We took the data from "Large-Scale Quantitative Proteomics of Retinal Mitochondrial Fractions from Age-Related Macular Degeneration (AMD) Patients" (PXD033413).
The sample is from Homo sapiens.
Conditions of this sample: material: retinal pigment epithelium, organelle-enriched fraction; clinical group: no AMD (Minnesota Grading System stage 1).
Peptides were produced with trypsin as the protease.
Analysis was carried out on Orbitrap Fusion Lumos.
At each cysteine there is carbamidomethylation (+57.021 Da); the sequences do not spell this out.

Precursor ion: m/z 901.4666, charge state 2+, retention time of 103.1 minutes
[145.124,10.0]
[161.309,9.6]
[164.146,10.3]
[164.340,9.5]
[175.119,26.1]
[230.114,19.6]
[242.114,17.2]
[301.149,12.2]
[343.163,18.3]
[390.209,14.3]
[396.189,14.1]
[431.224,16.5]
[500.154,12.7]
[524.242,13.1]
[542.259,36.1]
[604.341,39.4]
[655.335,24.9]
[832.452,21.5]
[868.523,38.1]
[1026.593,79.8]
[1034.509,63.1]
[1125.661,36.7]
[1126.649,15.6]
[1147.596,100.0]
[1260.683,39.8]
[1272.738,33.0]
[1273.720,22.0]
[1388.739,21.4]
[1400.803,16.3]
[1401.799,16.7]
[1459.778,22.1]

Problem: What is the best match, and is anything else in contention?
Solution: PGSTAQILSDLDLTSQR, 99%

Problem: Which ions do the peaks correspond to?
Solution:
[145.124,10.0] unassigned
[161.309,9.6] unassigned
[164.146,10.3] unassigned
[164.340,9.5] unassigned
[175.119,26.1] y1
[230.114,19.6] unassigned
[242.114,17.2] b3
[301.149,12.2] internal TAQ
[343.163,18.3] b4
[390.209,14.3] y3
[396.189,14.1] b5-H2O
[431.224,16.5] unassigned
[500.154,12.7] unassigned
[524.242,13.1] b6-H2O
[542.259,36.1] b6
[604.341,39.4] y5
[655.335,24.9] b7
[832.452,21.5] y7
[868.523,38.1] unassigned
[1026.593,79.8] unassigned
[1034.509,63.1] y9
[1125.661,36.7] unassigned
[1126.649,15.6] unassigned
[1147.596,100.0] y10
[1260.683,39.8] y11
[1272.738,33.0] unassigned
[1273.720,22.0] unassigned
[1388.739,21.4] y12
[1400.803,16.3] unassigned
[1401.799,16.7] unassigned
[1459.778,22.1] y13

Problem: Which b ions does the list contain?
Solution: b3, b4, b6 and b7.

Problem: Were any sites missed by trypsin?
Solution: There are none.

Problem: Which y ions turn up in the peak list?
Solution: y1, y3, y5, y7, y9, y10, y11, y12 and y13.

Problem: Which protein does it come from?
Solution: Plexin-B2 (PLXNB2, O15031), residues 1519 to 1535.